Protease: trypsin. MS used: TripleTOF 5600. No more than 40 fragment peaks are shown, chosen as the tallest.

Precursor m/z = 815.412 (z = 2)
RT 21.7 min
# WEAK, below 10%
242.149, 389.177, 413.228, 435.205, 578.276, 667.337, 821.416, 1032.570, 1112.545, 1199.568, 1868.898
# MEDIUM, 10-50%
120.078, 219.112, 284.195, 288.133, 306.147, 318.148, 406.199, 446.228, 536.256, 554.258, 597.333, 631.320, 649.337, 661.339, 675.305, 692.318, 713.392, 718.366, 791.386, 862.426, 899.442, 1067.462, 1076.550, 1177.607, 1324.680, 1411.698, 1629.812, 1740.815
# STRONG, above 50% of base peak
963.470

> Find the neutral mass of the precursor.
Neutral mass = 2 × (m/z − 1.00728) = 1628.809 Da.

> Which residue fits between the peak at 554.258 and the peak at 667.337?
For a gap of 113.079, the match is leucine or isoleucine (L/I), with residue mass 113.084.

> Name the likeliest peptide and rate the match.
FASFTITAVNTADSGK (99%)

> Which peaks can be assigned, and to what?
imm(F): 120.078
b2: 219.112
b3-H2O: 288.133
b3: 306.147
y4: 406.199
b4-H2O: 435.205
b5-H2O: 536.256
b5: 554.258
y6: 578.276
b6-H2O: 649.337
b6: 667.337
y7: 692.318
y8: 791.386
b8-H2O: 821.416
y9: 862.426
y10: 963.470
y11: 1076.550
y12: 1177.607
y13: 1324.680
y14: 1411.698
p: 1629.812